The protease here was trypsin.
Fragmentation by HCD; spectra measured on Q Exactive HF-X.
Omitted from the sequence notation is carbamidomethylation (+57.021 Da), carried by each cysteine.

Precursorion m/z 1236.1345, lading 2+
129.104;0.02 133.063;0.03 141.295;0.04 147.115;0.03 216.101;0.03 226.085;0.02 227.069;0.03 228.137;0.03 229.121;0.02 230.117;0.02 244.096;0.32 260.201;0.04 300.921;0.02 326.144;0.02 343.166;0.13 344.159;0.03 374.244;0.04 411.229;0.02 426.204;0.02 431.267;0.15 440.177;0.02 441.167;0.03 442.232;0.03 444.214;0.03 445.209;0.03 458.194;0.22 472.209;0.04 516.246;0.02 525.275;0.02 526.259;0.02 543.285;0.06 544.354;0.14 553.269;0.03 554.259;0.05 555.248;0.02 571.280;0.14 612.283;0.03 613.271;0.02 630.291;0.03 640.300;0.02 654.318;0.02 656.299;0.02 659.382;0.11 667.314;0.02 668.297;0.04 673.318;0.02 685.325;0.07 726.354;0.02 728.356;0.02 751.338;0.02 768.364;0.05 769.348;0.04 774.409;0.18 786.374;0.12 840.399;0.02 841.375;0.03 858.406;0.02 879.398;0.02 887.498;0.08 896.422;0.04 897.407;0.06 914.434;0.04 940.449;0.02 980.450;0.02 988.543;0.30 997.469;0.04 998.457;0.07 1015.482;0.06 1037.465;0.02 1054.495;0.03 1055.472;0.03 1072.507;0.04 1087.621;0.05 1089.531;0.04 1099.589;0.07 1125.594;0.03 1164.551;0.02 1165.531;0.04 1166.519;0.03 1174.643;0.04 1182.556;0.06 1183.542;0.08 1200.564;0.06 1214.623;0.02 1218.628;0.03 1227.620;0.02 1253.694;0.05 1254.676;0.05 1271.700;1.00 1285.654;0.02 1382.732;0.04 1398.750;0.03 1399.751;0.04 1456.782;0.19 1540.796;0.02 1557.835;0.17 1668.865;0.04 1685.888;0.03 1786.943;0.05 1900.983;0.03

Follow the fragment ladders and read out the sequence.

The precursor sits at m/z 1236.1345 with charge 2+, so the neutral mass is 2470.254 Da.

The y-ion series, read from the C-terminus, with a start of 19.018 (water plus a proton):
y1 147.115: +128.097 = K
y2 260.201: +113.086 = L/I
y3 374.244: +114.043 = N
y4 431.267: +57.023 = G
y5 544.354: +113.087 = L/I
y6 659.382: +115.028 = D
y7 774.409: +115.027 = D
y8 887.498: +113.089 = L/I
y9 988.543: +101.045 = T
y10 1087.621: +99.078 = V
y11 1174.643: +87.022 = S
y12 1271.700: +97.057 = P
y13 1399.751: +128.051 = Q
y14 1456.782: +57.031 = G
y15 1557.835: +101.053 = T
y16 1685.888: +128.053 = Q
y17 1786.943: +101.055 = T
y18 1900.983: +114.040 = N
From the final y ion to the whole peptide (MH+): 570.28 = a gap, not read here

Reading the b ions from the N-terminus, with a proton (1.007) as the start:
b2 244.096: +243.089 = perhaps D + Q, or E + N, or G + W (order unknown)
b3 343.166: +99.070 = V
b4 458.194: +115.028 = D
b5 571.280: +113.086 = L/I
b6 685.325: +114.045 = N
b7 786.374: +101.049 = T
b8 914.434: +128.060 = Q
b9 1015.482: +101.048 = T
b10 1072.507: +57.025 = G
b11 1200.564: +128.057 = Q

Combined: (243.089 Da)VDLNTQTGQPSVTLDDLGNLK. These steps give only the mass of each gap. L stands for leucine or isoleucine, which have the same mass.

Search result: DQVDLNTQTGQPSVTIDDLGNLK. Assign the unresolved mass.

DQ accounts for the 243.089 gap (calc. 243.086).
Total: 2470.219 Da calculated, 2470.254 Da from the precursor.

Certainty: very likely, 95%
Lower-ranked matches: QDVDLNTQTGQPSVTIDDLGNLK, long shot, 5%
Peak assignments, taking the likeliest candidate: y_1 at 147.12 | y_2 at 260.20 | y_3 at 374.24 | y_4 at 431.27 | y_5 at 544.35 | y_6 at 659.38 | y_7 at 774.41 | y_8 at 887.50 | y_9 at 988.54 | y_10 at 1087.62 | y_11 at 1174.64 | y_12 at 1271.70 | y_13 at 1399.75 | y_14 at 1456.78 | y_15 at 1557.84 | y_16 at 1685.89 | y_17 at 1786.94 | y_18 at 1900.98 | b_2 at 244.10 | b_3 at 343.17 | b_4 at 458.19 | b_5 at 571.28 | b_6 at 685.33 | b_7 at 786.37 | b_8 at 914.43 | b_9 at 1015.48 | b_10 at 1072.51 | b_11 at 1200.56 | y_1-H2O at 129.10 | y_12-H2O at 1253.69 | y_12-NH3 at 1254.68 | y_13-NH3 at 1382.73 | y_15-NH3 at 1540.80 | y_16-NH3 at 1668.87 | b_2-H2O at 226.09 | b_2-NH3 at 227.07 | b_4-NH3 at 441.17 | b_5-H2O at 553.27 | b_6-H2O at 667.31 | b_6-NH3 at 668.30 | b_7-H2O at 768.36 | b_7-NH3 at 769.35 | b_8-H2O at 896.42 | b_8-NH3 at 897.41 | b_9-H2O at 997.47 | b_9-NH3 at 998.46 | b_10-H2O at 1054.50 | b_10-NH3 at 1055.47 | b_11-H2O at 1182.56 | b_11-NH3 at 1183.54 | a_2 at 216.10 | a_5 at 543.29 | precursor-NH3++ at 1227.62 | int(QV) at 228.14 | int(DL) at 229.12 | int(TQ) at 230.12 | int(NTQ) at 344.16 | int(VDLN) at 442.23 | int(DLNT) at 444.21 | int(NTQT) at 445.21